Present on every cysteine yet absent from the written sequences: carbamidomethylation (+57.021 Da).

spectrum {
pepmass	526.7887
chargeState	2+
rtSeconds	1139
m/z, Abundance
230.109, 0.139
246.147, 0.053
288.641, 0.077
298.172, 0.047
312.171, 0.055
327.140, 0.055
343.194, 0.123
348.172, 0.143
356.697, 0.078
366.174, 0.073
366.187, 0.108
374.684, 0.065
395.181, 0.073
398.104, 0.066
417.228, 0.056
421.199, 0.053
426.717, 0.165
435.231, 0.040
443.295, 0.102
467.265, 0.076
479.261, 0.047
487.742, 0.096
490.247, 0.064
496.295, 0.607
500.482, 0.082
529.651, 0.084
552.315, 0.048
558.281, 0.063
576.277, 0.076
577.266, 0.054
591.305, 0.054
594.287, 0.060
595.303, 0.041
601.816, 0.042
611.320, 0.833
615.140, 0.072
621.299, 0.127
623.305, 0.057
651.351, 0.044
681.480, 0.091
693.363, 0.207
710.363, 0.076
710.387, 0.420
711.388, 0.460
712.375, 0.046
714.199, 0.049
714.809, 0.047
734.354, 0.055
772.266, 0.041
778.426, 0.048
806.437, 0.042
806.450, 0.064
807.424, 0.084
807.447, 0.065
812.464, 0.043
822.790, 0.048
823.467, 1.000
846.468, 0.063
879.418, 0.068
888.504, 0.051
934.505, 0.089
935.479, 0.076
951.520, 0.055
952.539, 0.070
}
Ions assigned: 823.47 -> y7; 611.32 -> y5; 496.30 -> y4; 710.39 -> y6; 693.36 -> y6-17; 230.11 -> b2; 343.19 -> b3; 366.19 -> y3-17; 934.51 -> y8-17; 807.42 -> b7; 467.27 -> y8-18^2+; 366.17 -> DLH internal; 807.45 -> y7-17 isotope; 806.45 -> y7-17; 594.29 -> y5-17; 951.52 -> y8
Candidate: TQLVDLHAR
ID confidence: confident, 99%
Formula: C45H77N15O14
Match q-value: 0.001
Measured neutral mass: 1051.563 Da
Termini: one end was not made by the enzyme

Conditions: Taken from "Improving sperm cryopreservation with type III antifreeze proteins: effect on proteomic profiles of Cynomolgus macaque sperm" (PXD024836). The sample: organism: Macaca fascicularis; material: sperm. Cleavage enzyme: trypsin. Instrument: timsTOF Pro.